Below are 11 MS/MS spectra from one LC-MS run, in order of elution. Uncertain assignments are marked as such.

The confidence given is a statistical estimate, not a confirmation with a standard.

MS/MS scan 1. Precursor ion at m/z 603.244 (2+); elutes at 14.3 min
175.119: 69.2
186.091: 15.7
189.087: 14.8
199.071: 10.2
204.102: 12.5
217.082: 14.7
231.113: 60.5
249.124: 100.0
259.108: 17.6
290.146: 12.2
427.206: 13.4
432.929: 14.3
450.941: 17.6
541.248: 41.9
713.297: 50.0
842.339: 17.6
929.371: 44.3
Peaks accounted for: y1 175.119, y2 290.146, y3 427.206, y4 541.248, y6 713.297, y7 842.339, y8 929.371, b2-H2O 259.108, a2 249.124, SE-CO internal 189.087, SE-H2O internal 199.071, SE internal 217.082
Likeliest peptide: EFSEGDNHDR
Chance of being right: 0.99
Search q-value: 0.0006

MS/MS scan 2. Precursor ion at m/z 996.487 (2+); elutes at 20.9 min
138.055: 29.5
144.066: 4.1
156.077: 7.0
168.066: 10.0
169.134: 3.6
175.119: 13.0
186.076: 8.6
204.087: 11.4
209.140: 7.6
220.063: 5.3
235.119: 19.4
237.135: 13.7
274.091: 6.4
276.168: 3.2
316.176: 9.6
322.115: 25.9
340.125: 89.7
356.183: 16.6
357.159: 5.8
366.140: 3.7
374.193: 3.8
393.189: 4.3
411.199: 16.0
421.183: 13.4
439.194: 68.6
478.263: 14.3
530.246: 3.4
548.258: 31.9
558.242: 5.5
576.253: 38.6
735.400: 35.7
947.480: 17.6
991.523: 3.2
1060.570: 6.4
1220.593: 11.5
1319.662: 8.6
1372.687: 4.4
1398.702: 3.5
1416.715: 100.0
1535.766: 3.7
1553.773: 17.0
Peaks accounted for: y1 175.119, y2 276.168, y4 478.263, y6 735.400, y8 947.480, y9 1060.570, y10 1220.593, y11 1319.662, y12 1416.715, y13 1553.773, b3 340.125, b4 439.194, b5 576.253, y12-H2O 1398.702, y13-H2O 1535.766, b3-H2O 322.115, b4-H2O 421.183, b5-H2O 558.242, a4 411.199, a5 548.258, HV-CO internal 209.140, HP internal 235.119, HV internal 237.135, PVC(+57.02) internal 357.159, HVH internal 374.193
Likeliest peptide: SDHVHPVC(+57.02)LPDKETTTR
Chance of being right: 0.99
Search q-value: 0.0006

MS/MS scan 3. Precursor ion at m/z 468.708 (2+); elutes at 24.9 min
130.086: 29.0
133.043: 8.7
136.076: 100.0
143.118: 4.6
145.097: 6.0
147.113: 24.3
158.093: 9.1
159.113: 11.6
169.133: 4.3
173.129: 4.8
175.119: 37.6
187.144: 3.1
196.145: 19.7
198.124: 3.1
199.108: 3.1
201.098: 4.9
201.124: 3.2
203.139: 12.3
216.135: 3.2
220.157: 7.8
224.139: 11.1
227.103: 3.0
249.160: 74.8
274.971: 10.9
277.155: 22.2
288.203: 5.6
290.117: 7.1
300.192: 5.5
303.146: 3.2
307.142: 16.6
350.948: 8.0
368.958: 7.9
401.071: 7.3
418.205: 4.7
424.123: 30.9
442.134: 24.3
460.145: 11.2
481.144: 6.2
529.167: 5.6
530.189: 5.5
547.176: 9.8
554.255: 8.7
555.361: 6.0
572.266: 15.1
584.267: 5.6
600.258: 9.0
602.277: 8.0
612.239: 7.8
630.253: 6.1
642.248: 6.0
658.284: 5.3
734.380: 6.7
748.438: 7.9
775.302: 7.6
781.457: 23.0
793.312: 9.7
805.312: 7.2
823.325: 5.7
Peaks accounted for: y1 147.113, y2 307.142, y3 460.145, y4 547.176, y6 823.325, b2 277.155, y1-NH3 130.086, y2-NH3 290.117, y3-H2O 442.134, y4-H2O 529.167, y5-H2O 642.248, y6-H2O 805.312, a2 249.160, LS-CO internal 173.129, LS internal 201.124, SE(+23.96)C(+57.02) internal 401.071, imm. C(cam) 133.043, imm. Y 136.076
Likeliest peptide: IYLSEC(+57.02)K, carrying an aluminium ion in place of three protons (+23.958 Da) at an undetermined site
Chance of being right: 0.90

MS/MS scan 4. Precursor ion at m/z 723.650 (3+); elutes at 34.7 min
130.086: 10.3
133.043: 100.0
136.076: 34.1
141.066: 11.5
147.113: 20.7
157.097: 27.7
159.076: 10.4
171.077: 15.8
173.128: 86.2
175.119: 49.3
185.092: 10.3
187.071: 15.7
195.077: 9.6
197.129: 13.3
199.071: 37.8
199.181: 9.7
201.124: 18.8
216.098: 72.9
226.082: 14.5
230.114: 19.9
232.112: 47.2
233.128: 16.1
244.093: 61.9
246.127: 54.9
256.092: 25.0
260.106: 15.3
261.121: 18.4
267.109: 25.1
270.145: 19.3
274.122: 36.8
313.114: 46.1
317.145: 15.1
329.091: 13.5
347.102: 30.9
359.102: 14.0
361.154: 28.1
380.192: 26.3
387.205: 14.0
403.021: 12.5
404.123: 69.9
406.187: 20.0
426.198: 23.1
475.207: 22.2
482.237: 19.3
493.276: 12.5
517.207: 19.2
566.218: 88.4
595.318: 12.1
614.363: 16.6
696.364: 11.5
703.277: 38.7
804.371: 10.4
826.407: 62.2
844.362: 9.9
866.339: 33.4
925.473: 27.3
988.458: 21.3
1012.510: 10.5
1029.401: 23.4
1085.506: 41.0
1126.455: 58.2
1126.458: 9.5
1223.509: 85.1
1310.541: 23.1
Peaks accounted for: y1 175.119, y3 406.187, y4 566.218, y5 703.277, y6 866.339, y7 1029.401, y8 1126.455, y9 1223.509, y10 1310.541, b2 244.093, b3 404.123, b4 517.207, b2-H2O 226.082, a2 216.098, TQS internal 317.145, C(+57.02)LI internal 387.205, imm. C(cam) 133.043, imm. Y 136.076
Likeliest peptide: (+57.02)-GEC(+57.02)LITQSPPYYHC(+57.02)AC(+57.02)R
Chance of being right: 0.70
Other contenders: none of these [0.30]

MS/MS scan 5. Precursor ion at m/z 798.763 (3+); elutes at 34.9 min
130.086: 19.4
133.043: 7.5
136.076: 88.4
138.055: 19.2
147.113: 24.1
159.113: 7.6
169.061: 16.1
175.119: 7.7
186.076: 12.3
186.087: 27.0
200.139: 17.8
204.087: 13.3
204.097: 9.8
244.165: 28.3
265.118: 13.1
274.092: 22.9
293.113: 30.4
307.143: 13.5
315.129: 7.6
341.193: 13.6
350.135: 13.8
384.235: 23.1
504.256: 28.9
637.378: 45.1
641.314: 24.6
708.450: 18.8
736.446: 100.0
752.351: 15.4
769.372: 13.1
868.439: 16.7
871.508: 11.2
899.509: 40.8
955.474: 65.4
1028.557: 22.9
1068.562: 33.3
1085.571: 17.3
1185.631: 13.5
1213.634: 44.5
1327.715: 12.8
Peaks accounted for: y1 147.113, y3 341.193, y4 504.256, y5 641.314, y6 769.372, y7 868.439, y8 955.474, y9 1068.562, b3 384.235, b6 637.378, b7 736.446, b8 899.509, b9 1028.557, b10 1085.571, b11 1213.634, y1-NH3 130.086, y6-NH3 752.351, a2 200.139, a7 708.450, a11 1185.631, GQ internal 186.087, YE-CO internal 265.118, YE internal 293.113, EGQ internal 315.129, YEG internal 350.135, imm. Y 136.076
Likeliest peptide: (+57.02)-GLRPGVVYEGQLISVQHYGHK
Chance of being right: 0.70
Other contenders: none of these [0.30]

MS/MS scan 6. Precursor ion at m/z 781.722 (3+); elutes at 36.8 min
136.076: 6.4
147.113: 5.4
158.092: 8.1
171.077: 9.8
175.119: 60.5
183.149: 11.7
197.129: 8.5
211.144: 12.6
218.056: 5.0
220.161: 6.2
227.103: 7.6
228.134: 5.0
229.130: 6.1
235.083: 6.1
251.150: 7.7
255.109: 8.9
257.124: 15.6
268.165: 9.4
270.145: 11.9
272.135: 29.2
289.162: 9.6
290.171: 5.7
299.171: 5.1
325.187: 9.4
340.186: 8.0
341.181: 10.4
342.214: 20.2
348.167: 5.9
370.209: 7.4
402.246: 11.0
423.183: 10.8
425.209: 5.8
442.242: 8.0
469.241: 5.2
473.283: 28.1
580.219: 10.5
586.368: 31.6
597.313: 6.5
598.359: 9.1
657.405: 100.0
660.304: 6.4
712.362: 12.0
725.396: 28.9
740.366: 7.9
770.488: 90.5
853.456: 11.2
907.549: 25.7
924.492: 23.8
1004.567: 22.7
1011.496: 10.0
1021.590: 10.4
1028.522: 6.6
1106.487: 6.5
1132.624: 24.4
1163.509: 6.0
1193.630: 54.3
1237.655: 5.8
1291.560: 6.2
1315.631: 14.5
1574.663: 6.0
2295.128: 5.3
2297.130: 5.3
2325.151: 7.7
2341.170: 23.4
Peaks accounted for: y1 175.119, y2 289.162, y3 402.246, y4 473.283, y5 586.368, y6 657.405, y7 770.488, y8 907.549, y9 1021.590, y11 1237.655, b2 211.144, b3 340.186, b5 580.219, b7++ 425.209, b9 1106.487, y1-NH3 158.092, y2-NH3 272.135, y9-NH3 1004.567, y10-H2O 1132.624, a2 183.149, PE internal 227.103, LN internal 228.134, HL internal 251.150, ALN internal 299.171
Likeliest peptide: LPESERLPC(+57.02)SENHLALALNR + an aluminium ion in place of three protons (+23.958 Da) (site open)
Chance of being right: 0.90

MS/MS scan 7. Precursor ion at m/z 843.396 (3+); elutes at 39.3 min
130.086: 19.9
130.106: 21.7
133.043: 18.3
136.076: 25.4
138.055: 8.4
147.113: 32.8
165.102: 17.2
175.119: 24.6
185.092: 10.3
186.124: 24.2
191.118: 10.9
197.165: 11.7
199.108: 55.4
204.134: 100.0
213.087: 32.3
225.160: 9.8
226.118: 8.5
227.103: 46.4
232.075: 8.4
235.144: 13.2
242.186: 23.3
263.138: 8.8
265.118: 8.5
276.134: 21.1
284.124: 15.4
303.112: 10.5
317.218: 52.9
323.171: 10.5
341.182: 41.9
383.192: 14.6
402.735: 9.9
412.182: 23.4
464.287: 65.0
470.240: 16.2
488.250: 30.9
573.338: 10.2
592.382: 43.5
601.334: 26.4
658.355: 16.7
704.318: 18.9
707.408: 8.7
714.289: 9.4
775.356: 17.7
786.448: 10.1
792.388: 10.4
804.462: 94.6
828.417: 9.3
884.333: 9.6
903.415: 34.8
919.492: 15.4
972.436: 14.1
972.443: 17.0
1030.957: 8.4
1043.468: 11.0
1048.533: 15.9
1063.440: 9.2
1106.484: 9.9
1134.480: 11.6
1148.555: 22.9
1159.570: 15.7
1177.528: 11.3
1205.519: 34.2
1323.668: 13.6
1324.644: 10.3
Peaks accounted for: y1 147.113, y2 204.134, y3 317.218, y4 464.287, y5 592.382, y6 707.408, y7 804.462, y7++ 402.735, y8 919.492, y9 1048.533, y11 1323.668, y18++ 1030.957, b2 242.186, b6 704.318, b7 775.356, b8 903.415, b9 1063.440, b10 1134.480, b11 1205.519, b19++ 1106.484, y1-NH3 130.086, y2-H2O 186.124, y7-H2O 786.448, y10-NH3 1159.570, b2-NH3 225.160, a11 1177.528, DP-CO internal 185.092, PE-CO internal 199.108, DP internal 213.087, PE internal 227.103, C(+57.02)A internal 232.075, FQ internal 276.134, C(+57.02)AA internal 303.112, PDK internal 341.182, PDKF internal 488.250, PDKFL internal 601.334, PDKFLG internal 658.355, imm. C(cam) 133.043
Likeliest peptide: LKPEPDAQC(+57.02)AAFQEDPDKFLGK plus an aluminium ion in place of three protons (+23.958 Da), site not determined
Chance of being right: 0.90

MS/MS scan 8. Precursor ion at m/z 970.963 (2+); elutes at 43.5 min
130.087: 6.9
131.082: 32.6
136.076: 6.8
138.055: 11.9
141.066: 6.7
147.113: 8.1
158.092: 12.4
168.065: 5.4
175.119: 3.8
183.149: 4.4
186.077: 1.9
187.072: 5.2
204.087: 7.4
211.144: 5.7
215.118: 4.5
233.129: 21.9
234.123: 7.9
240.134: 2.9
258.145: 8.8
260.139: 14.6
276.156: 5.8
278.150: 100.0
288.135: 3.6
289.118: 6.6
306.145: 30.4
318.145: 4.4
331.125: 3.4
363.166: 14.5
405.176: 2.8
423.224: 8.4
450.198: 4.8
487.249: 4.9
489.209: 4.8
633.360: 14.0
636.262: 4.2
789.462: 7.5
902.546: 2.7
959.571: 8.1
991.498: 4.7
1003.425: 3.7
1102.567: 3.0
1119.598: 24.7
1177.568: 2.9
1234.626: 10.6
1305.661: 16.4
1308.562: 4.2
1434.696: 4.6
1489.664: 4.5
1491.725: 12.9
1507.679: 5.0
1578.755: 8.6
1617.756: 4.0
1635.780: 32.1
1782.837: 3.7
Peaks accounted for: y1 147.113, y2 276.156, y3 423.224, y5 633.360, y6 789.462, y7 902.546, y8 959.571, y9 1119.598, y10 1234.626, y11 1305.661, y12 1434.696, y13 1491.725, y14 1578.755, y15 1635.780, y16 1782.837, b2 306.145, b3 363.166, b4 450.198, b6 636.262, b12 1308.562, y1-NH3 130.087, y2-H2O 258.145, y9-NH3 1102.567, y15-H2O 1617.756, b2-H2O 288.135, b5-H2O 489.209, a1 131.082, a2 278.150, PL-CO internal 183.149, GE internal 187.072, PL internal 211.144, GSGE internal 331.125
Likeliest peptide: (+57.02)-TFGSGEADC(+57.02)GLRPLFEK
Chance of being right: 0.85
Other contenders: none of these [0.15]
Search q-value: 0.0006

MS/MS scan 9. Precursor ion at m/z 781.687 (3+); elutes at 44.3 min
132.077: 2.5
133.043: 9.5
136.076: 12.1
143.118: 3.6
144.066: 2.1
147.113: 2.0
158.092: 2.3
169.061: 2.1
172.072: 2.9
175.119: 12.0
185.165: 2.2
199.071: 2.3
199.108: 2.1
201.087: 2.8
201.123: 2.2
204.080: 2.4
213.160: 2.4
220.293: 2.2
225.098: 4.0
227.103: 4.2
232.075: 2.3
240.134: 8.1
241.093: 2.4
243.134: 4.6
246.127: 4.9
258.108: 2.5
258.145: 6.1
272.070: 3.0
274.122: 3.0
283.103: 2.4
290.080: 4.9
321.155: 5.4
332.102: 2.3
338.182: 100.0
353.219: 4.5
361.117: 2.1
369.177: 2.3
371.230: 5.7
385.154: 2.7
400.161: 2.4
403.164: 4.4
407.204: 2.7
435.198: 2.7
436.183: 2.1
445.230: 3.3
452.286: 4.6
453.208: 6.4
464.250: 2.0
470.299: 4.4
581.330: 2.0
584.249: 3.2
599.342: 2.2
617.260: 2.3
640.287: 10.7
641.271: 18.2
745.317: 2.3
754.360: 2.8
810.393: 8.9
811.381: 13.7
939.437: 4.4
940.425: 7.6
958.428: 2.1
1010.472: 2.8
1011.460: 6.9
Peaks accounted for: y1 175.119, y2 338.182, y3 453.208, y4 584.249, y5 641.271, y6 754.360, y7 811.381, y8 940.425, y9 1011.460, b2 258.145, b3 371.230, b4 470.299, b5 599.342, y1-NH3 158.092, y2-NH3 321.155, y3-H2O 435.198, y3-NH3 436.183, b2-H2O 240.134, b3-H2O 353.219, b4-H2O 452.286, b5-H2O 581.330, GN internal 172.072, LV-CO internal 185.165, AE internal 201.087, C(+57.02)A-CO internal 204.080, LV internal 213.160, C(+57.02)A internal 232.075, LE internal 243.134, C(+57.02)L-CO internal 246.127, AEG internal 258.108, EC(+57.02)-H2O internal 272.070, C(+57.02)L internal 274.122, EC(+57.02) internal 290.080, GNC(+57.02) internal 332.102, C(+57.02)AE internal 361.117, EC(+57.02)L-H2O internal 385.154, EC(+57.02)L internal 403.164, imm. C(cam) 133.043, imm. Y 136.076
Likeliest peptide: EKLVEC(+57.02)LEGNC(+57.02)AEGLGMN(+0.98)YR
Chance of being right: 0.99
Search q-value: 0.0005

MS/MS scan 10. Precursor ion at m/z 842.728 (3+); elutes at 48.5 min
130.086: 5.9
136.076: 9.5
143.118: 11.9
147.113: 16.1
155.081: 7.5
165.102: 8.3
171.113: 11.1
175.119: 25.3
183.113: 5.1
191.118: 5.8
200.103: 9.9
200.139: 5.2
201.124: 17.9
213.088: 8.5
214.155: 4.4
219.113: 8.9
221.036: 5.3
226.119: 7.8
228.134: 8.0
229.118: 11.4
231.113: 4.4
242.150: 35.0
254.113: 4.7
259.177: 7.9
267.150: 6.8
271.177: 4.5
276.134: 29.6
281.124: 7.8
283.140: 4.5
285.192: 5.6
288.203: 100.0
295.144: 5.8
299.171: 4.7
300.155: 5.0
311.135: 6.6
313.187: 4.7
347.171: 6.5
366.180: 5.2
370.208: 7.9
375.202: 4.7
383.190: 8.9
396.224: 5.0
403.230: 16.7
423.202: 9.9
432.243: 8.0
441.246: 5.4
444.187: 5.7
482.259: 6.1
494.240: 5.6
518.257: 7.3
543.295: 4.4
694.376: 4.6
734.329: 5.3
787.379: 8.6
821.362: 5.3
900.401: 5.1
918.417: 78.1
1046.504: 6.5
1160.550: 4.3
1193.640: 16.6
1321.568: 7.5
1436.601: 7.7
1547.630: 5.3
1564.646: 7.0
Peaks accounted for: y1 175.119, y2 288.203, y3 403.230, y4 518.257, y6 734.329, y7 821.362, y8 918.417, y9 1046.504, y11 1321.568, y12 1436.601, y13 1564.646, b3 242.150, b4 370.208, b5 441.246, y2-NH3 271.177, y8-H2O 900.401, y13-NH3 1547.630, a3 214.155, GL-CO internal 143.118, GL internal 171.113, AF-CO internal 191.118, QA internal 200.103, QV-CO internal 200.139, DI-CO internal 201.124, AF internal 219.113, QV internal 228.134, DI internal 229.118, FF-CO internal 267.150, FQ internal 276.134, FF internal 295.144, GLQ internal 299.171, LQA internal 313.187, QAF internal 347.171, AFF internal 366.180, FQV internal 375.202, FFQ internal 423.202, QAFF internal 494.240
Likeliest peptide: AGLQAFFQVQDC(+57.02)N(+0.98)KPSSEDDIR
Chance of being right: 0.95
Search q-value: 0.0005

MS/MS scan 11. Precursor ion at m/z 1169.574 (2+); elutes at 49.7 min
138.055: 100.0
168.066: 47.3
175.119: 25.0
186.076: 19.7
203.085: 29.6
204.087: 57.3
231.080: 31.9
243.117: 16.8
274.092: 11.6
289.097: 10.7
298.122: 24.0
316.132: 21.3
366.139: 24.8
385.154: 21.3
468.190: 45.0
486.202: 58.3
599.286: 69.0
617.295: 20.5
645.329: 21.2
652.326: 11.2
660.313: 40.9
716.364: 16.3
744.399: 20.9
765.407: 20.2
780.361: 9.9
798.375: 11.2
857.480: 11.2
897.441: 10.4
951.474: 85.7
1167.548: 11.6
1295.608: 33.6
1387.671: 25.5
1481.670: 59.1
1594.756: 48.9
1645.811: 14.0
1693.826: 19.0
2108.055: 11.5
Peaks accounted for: y1 175.119, y6 652.326, y7 765.407, y9 951.474, y11 1167.548, y13 1295.608, y15 1481.670, y16 1594.756, y17 1693.826, y21 2108.055, b2 231.080, b6 645.329, b7 744.399, b8 857.480, b14 1387.671, a2 203.085
Likeliest peptide: M(+15.99)T(-18.01)ISTLVLGEGATDGEISTTSTR
Chance of being right: 0.25
Other contenders: M(+15.99)TIS(-18.01)TLVLGEGATDGEISTTSTR [0.10]; M(+15.99)TIST(-18.01)LVLGEGATDGEISTTSTR [0.05]; none of these [0.60]
The fragments leave the site open.

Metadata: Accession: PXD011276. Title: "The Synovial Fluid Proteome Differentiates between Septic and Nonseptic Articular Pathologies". The sample originates from Equus caballus. Conditions of this sample: material: synovial fluid; health: osteochondrosis; extract: ProteoMiner low-abundance protein enrichment, on-bead tryptic digest. The proteins had been digested by trypsin. The mass spectrometer was Q Exactive.